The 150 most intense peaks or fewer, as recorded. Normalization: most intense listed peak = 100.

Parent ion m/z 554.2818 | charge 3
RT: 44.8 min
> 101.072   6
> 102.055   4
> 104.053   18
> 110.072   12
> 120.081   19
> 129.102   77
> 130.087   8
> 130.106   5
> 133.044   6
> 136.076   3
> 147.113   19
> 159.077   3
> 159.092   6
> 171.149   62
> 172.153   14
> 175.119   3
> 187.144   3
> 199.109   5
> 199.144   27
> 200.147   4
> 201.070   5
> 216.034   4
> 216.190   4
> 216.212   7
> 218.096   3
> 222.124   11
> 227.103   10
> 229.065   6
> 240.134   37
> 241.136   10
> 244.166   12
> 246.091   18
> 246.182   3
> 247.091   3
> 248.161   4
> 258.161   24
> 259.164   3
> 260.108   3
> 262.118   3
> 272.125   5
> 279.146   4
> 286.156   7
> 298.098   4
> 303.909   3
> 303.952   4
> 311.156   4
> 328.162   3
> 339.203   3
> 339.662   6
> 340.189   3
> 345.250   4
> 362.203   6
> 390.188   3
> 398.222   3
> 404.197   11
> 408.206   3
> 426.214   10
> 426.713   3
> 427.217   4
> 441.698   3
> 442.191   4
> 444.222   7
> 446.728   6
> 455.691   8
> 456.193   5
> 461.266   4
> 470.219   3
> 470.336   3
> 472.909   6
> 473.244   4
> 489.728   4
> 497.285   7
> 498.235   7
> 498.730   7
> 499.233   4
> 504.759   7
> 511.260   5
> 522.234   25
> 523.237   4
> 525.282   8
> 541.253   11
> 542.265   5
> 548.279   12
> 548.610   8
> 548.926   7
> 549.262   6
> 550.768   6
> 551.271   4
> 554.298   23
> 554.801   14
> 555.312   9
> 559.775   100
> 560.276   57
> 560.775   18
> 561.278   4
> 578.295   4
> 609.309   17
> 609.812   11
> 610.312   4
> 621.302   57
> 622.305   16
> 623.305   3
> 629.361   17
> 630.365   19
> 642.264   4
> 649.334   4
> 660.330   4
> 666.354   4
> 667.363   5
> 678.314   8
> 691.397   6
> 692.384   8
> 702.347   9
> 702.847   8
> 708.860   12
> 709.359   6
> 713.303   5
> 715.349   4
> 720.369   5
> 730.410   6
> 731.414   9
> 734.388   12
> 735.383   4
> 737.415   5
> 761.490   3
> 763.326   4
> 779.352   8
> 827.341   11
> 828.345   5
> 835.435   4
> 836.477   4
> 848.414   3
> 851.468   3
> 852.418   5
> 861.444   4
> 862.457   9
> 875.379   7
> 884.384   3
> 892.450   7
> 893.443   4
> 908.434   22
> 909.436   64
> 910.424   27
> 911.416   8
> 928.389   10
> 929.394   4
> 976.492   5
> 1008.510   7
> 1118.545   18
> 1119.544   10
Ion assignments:
a1: 102.055
immonium H: 110.072
y1-H2O: 129.102
y1-NH3: 130.087
y1-H2O isotope: 130.106
immonium C(cam): 133.044
y1: 147.113
immonium W: 159.092
b2-H2O: 240.134
b2-H2O isotope: 241.136
y2: 244.166
y5^2+: 339.662
int PEI: 340.189
y6^2+: 390.188
y3: 404.197
b3-H2O: 426.214
b3-H2O isotope: 427.217
b3: 444.222
y7^2+: 446.728
b4-H2O: 525.282
y4: 541.253
parent-H2O^3+: 548.279
parent-H2O^3+ isotope: 548.610
y9-H2O^2+: 550.768
y9-H2O^2+ isotope: 551.271
y9^2+: 559.775
y9^2+ isotope: 560.276
y9^2+ 2nd isotope: 560.775
y9^2+ 3rd isotope: 561.278
int PEITH: 578.295
y10^2+: 609.309
y10^2+ isotope: 609.812
y10^2+ 2nd isotope: 610.312
y5: 678.314
y11^2+: 702.347
y11^2+ isotope: 702.847
int PEITHH: 715.349
y6: 779.352
y7: 892.450
y9: 1118.545
y9 isotope: 1119.544
Proposed peptide: EKWVPEITHHC(+57.02)PK (confidence 99%)
Mods: carbamidomethylation on C11 | Chemical formula: C75H113N21O20S | Theoretical neutral mass: 1659.8191 Da | Explained intensity: 38% | Cleavages seen: 10 of 12 | From protein: Cell division control protein 42 homolog (Cdc42, P60766) | Observed mass: 1659.824 Da
Probable second peptide in the scan: FNAHGDANTIVC(+57.02)NTK (3+), giving y2 248.161, b2 262.118, y3 362.203, b4 470.219, y4 522.234, y5 621.302, b6 642.264, b7 713.303, y6 734.388, b8 827.341, y7 835.435, b9 928.389

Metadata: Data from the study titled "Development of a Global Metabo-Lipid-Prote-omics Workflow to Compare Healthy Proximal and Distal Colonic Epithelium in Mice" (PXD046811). The sample originates from Mus musculus. Experimental condition: genotype: wild type; health: healthy. The protein sample was treated with trypsin for digestion. Instrument and fragmentation method: Q Exactive HF-X, HCD.